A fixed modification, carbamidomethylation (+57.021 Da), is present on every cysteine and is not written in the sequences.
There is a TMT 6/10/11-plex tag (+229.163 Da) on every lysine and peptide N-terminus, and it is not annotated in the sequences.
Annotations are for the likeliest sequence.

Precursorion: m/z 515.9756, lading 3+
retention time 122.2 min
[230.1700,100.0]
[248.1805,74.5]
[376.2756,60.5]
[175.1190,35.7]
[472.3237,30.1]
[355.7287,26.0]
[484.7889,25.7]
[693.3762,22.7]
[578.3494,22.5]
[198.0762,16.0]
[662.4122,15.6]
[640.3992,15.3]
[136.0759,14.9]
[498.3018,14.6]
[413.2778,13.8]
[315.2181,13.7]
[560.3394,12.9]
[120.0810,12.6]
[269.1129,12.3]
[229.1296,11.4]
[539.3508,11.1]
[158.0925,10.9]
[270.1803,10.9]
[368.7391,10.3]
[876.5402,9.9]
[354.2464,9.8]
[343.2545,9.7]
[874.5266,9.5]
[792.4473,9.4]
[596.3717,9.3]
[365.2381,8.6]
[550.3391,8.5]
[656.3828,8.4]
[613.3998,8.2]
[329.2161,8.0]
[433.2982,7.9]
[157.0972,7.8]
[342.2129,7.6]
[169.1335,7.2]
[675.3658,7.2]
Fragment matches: 376.2756: y(1) +K; 578.3494: y(2) +W(+15.99); 693.3762: y(3) +D; 792.4473: y(4) +V; 329.2161: b(4)++; 484.7889: b(7)++ +PVD; 560.3394: y(2)-H2O; 675.3658: y(3)-H2O; 539.3508: b(3)-NH3; 270.1803: b(3)-NH3++; 640.3992: b(4)-NH3; 368.7391: b(5)-H2O++; 230.1700: whole tag
Possible peptides:
* RVATPVDW(+15.99)K (prob. 90%)
PTMs: oxidation on W8
Chemical formula: C65[13C]8H118N16[15N]2O18
Error: -2.0 ppm
Matched intensity: 43%
Bonds covered: 5 of 8
Source protein: Peroxiredoxin-6 (PRDX6, P30041)
Species: Homo sapiens
Measured neutral mass: 1544.905 Da
Residues whose order the peaks leave open: R1-T4

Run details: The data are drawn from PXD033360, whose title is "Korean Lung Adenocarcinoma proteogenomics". Sample origin: Homo sapiens. Experimental condition: material: lung tissue; clinical group: never-smoker lung adenocarcinoma without EGFR or ALK alteration; extract: tryptic peptides, high-pH reversed-phase fraction, global proteome; fraction: 16. The sample was digested using trypsin. Run on Q Exactive, fragmented with HCD.